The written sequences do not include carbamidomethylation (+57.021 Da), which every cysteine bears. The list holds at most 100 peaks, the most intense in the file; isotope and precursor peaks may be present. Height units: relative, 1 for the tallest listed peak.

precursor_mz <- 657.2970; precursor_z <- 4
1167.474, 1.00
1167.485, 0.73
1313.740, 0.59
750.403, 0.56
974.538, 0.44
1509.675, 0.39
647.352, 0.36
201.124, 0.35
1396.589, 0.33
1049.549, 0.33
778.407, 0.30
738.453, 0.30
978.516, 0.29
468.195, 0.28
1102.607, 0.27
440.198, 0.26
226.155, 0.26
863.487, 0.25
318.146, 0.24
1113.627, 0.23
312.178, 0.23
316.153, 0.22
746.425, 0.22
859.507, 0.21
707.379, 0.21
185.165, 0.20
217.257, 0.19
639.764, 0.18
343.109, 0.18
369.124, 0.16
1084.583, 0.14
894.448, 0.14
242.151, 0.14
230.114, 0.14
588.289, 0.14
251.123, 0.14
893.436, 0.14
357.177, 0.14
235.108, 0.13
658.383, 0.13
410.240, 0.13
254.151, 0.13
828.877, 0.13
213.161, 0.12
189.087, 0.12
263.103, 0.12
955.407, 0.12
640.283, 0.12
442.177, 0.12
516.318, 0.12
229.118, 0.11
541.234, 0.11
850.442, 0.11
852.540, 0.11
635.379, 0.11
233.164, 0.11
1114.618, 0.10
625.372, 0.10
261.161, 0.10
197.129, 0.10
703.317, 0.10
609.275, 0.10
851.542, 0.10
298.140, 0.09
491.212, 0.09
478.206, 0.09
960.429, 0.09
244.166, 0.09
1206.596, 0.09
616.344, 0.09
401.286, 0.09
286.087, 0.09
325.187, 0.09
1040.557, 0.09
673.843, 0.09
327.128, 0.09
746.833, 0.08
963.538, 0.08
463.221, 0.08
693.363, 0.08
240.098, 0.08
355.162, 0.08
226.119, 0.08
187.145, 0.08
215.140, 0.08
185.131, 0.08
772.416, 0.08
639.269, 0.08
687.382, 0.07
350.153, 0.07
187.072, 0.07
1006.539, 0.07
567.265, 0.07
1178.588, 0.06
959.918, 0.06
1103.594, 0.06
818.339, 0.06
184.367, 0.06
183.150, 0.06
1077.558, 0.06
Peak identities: 312.178 is y2 +HR, 588.289 is y4 +FE, 703.317 is y5 +D, 235.108 is y5+++, 818.339 is y6 +D, 955.407 is y7 +H, 478.206 is y7++, 1167.485 is y9 +PD, 1396.589 is y11 +TQ, 1509.675 is y12 +L, 828.877 is y13++ +F, 959.918 is y15++ +DF, 640.283 is y15+++, 189.087 is b2 +ST, 609.275 is b6, 639.269 is y10-H2O++, 639.764 is y10-NH3++, 746.833 is y12-NH3++, 318.146 is b3-H2O, 242.151 is internal AAV, 350.153 is internal FMA, 357.177 is internal AAVD
Proposed peptides:
1. STFMAAVDFFLTQPDHDDFEHR (99%)
Modified residues: none | Calculated mass: 2625.1594 Da | Share of listed intensity explained: 23% | Protein match: Apolipoprotein B-100 (apobb.2, A0A8M1RMK1) | Specificity: one end was not made by the enzyme

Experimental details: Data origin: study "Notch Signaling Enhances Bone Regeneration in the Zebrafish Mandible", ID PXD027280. Organism(s): Danio rerio. Recorded for this sample: material: regenerating mandible tissue. The protein sample was treated with trypsin for digestion. Spectrometer: Q Exactive HF. These are deconvoluted peaks, so an ion of higher charge, the precursor included, can appear at its 1+ m/z.